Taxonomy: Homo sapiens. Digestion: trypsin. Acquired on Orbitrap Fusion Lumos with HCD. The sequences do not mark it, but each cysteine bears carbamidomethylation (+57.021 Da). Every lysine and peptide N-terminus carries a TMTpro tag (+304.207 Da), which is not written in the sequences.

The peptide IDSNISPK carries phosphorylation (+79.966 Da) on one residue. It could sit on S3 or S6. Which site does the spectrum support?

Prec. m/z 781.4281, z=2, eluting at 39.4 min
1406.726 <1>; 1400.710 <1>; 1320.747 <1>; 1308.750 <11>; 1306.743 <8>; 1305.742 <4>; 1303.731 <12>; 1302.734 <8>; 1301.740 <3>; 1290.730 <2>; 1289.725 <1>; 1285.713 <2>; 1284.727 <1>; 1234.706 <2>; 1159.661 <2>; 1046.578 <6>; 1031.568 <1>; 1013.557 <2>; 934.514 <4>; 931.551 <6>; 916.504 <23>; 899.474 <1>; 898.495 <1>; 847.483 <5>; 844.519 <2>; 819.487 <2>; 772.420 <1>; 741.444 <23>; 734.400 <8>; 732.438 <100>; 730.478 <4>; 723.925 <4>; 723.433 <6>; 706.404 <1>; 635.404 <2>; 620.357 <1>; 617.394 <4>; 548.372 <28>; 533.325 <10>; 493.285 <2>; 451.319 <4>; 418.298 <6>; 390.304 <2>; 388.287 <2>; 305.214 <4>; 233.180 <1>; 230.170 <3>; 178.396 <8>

The site of modification is S6; the peptide is IDSNIS[Phospho]PK. S6 accounts for b3 at 620.357, b4 at 734.400 and b5 at 847.483, which S3 cannot do.

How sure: 0.99
Fragment assignments:
m/z 305.214: intact tag
m/z 390.304: a1
m/z 418.298: b1
m/z 451.319: y1
m/z 533.325: b2
m/z 548.372: y2
m/z 617.394: y3-H3PO4
m/z 620.357: b3
m/z 706.404: a4
m/z 730.478: y4-H3PO4
m/z 732.438: prec-H3PO4++
m/z 734.400: b4
m/z 772.420: prec-H2O++
m/z 819.487: a5
m/z 844.519: y5-H3PO4
m/z 847.483: b5
m/z 916.504: b6-H3PO4
m/z 931.551: y6-H3PO4
m/z 1013.557: b7-H3PO4
m/z 1046.578: y7-H3PO4